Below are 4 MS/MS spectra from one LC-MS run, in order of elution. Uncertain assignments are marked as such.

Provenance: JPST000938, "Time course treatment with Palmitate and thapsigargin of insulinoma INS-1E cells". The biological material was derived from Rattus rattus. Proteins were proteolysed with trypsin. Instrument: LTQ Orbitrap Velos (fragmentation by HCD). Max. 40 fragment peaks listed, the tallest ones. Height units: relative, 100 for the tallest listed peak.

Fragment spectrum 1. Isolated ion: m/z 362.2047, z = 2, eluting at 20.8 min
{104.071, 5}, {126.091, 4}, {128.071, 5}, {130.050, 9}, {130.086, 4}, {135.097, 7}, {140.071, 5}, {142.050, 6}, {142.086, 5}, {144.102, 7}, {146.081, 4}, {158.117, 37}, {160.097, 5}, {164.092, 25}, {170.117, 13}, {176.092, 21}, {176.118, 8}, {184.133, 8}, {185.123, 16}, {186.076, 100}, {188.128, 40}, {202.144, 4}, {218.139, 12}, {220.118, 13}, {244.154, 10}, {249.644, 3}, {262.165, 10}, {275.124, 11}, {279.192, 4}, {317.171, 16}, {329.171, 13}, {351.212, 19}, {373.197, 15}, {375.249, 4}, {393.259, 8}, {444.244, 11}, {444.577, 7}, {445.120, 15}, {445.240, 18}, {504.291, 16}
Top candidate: unassigned

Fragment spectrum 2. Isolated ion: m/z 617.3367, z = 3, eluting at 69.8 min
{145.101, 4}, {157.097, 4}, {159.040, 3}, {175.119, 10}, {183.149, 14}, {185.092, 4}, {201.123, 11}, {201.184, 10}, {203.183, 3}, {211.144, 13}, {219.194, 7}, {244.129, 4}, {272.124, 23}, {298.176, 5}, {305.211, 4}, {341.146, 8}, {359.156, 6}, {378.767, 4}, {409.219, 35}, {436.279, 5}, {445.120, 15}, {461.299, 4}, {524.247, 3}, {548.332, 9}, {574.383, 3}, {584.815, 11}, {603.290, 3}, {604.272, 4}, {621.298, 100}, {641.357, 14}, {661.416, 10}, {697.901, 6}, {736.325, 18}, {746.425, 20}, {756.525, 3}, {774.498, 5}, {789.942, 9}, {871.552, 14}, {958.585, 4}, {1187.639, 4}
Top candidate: (+42.01)-DLISSLSLGELALSFSR [60%]; or (+304.21)-QLRQEVVAC(+57.02)MRR [5%]; or another sequence or form [35%]
Interpreted peaks, assuming the first:
m/z 175.119: y1
m/z 409.219: y3

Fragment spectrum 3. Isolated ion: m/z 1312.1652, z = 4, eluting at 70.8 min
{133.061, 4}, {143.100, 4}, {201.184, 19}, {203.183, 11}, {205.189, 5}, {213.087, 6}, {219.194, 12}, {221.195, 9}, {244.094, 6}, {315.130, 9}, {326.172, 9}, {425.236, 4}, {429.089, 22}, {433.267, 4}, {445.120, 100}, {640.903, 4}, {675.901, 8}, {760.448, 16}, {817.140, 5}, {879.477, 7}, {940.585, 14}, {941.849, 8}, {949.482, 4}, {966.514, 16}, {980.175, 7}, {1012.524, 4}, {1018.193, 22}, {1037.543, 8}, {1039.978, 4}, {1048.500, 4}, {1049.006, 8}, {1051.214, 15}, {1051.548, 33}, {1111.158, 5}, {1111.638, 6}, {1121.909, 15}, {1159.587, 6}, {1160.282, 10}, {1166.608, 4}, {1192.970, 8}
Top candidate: no confident match

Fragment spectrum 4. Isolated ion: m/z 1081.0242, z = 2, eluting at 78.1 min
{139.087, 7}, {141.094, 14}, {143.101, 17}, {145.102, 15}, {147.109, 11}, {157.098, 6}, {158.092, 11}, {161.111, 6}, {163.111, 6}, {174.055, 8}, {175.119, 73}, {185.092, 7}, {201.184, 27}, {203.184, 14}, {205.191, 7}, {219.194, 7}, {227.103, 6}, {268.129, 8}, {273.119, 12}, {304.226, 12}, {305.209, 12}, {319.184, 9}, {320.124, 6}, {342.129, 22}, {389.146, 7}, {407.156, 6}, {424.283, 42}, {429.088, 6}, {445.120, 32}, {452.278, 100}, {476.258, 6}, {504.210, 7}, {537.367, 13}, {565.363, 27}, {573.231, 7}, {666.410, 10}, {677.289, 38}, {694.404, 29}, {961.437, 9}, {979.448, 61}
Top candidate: no reliable match